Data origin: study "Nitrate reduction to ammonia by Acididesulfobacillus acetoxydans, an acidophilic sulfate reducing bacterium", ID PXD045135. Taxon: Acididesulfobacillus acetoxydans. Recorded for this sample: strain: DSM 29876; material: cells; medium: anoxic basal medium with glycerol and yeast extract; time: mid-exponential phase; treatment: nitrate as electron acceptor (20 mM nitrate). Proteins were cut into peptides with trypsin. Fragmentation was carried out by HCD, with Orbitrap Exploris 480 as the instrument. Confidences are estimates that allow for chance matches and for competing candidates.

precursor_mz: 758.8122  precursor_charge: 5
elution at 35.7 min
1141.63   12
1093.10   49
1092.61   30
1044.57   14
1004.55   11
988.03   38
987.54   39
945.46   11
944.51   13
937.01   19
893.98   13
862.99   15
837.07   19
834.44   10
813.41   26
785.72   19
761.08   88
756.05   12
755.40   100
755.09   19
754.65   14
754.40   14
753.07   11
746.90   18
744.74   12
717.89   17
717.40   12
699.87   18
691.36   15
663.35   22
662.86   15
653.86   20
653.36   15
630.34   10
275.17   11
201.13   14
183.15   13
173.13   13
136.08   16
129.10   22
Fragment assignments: 129.10 (y1-H2O) | 201.13 (y2-NH3) | 275.17 (y3) | 653.86 (b12-H2O^2+) | 662.86 (b12^2+) | 663.35 (b12^2+ isotope) | 691.36 (b13^2+) | 746.90 (b14-NH3^2+) | 755.40 (b14^2+) | 761.08 (y20^3+) | 937.01 (y16^2+) | 987.54 (y17^2+) | 1092.61 (y19^2+)
Sequences that fit:
* KLEGSDKPQMPIGQPPLTSDQIQTIRNWIKDGAK (low)